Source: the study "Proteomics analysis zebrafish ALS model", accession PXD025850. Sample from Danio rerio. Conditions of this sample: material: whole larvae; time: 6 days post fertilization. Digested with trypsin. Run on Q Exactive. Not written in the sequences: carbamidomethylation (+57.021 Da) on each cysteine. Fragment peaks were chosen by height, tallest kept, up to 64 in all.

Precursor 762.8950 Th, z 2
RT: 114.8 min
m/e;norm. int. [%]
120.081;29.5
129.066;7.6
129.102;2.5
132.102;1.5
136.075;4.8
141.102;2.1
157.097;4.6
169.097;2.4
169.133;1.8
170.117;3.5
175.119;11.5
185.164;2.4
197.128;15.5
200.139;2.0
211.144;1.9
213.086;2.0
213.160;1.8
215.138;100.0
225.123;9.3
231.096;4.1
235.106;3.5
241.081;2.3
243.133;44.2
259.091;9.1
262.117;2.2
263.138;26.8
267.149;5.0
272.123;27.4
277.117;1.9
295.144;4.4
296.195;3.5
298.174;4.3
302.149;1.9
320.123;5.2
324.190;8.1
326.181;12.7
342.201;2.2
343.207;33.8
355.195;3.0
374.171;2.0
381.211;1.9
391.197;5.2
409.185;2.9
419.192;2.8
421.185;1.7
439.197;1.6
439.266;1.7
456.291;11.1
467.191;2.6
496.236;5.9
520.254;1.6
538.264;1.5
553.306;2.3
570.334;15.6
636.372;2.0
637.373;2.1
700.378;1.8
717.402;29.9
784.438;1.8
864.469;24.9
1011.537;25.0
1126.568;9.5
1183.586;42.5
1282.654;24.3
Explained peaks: 175.12 -> y1+ | 343.21 -> y3+ | 456.29 -> y4+ | 570.33 -> y5+ | 717.40 -> y6+ | 864.47 -> y7+ | 1011.54 -> y8+ | 1126.57 -> y9+ | 1183.59 -> y10+ | 1282.65 -> y11+ | 243.13 -> b2+ | 342.20 -> b3+ | 326.18 -> y3-NH3+ | 439.27 -> y4-NH3+ | 553.31 -> y5-NH3+ | 700.38 -> y6-NH3+ | 225.12 -> b2-H2O+ | 324.19 -> b3-H2O+ | 381.21 -> b4-H2O+ | 496.24 -> b5-H2O+ | 215.14 -> a2+ | 129.10 -> internal VG-CO | 141.10 -> internal PA-CO | 157.10 -> internal VG | 169.10 -> internal PA | 185.16 -> internal IV-CO | 211.14 -> internal LP | 213.16 -> internal IV | 262.12 -> internal FN | 267.15 -> internal FF-CO | 272.12 -> internal VGD | 295.14 -> internal FF | 320.12 -> internal GDF | 409.19 -> internal FFN | 419.19 -> internal VGDF | 467.19 -> internal GDFF | 120.08 -> Imm-F
Peptide call: EIVGDFFFNLPAR [99%]
Modified residues: none
Calculated monoisotopic mass: 1523.7773 Da
Precursor error: -1.2 ppm
Matched intensity: 81%
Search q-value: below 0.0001
Taxon: Danio rerio
Residues whose order the peaks leave open: E1-I2, P11-A12